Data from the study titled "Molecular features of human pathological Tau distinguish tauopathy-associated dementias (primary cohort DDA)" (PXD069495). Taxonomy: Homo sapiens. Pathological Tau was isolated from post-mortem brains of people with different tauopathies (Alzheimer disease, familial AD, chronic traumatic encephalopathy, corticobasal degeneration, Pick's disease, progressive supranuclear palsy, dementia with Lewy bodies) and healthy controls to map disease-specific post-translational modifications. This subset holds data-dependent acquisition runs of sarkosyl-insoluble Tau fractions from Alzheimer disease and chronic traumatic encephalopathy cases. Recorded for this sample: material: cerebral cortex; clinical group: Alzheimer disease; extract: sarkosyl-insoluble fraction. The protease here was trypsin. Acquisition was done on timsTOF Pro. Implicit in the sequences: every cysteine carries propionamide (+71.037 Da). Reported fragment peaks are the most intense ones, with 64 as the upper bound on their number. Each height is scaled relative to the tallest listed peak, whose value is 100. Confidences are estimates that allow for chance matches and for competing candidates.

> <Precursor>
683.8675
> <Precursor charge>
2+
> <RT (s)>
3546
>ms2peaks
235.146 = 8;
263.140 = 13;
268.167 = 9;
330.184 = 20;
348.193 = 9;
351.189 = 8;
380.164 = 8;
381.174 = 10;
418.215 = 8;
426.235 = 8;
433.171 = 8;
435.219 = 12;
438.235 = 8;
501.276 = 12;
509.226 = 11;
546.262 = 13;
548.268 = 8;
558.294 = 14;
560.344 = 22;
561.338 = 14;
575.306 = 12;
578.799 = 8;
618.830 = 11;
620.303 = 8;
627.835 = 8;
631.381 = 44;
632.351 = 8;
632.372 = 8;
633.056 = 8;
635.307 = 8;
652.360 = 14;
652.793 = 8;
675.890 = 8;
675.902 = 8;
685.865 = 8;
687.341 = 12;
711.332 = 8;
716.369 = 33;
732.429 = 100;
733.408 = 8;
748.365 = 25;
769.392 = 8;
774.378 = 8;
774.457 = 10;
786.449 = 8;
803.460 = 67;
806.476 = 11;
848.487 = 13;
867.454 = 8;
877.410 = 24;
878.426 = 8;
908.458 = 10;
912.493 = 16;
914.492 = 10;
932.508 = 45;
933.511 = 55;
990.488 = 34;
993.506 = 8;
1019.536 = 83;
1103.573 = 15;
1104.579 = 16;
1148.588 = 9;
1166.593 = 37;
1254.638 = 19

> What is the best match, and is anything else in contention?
{"LSFSEATASNLVK": "99%"}

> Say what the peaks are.
- y7, 732.43
- y10, 1019.54
- y8, 803.46
- y9, 932.51
- y6, 631.38
- y11, 1166.59
- y5, 560.34
- b3-18, 330.18
- b5-18, 546.26
- b4, 435.22
- y10-18^2+, 501.28
- y9-18, 914.49
- b3, 348.19
- y11-18, 1148.59
- y8-17, 786.45
- b6, 635.31

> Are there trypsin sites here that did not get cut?
The peptide contains none.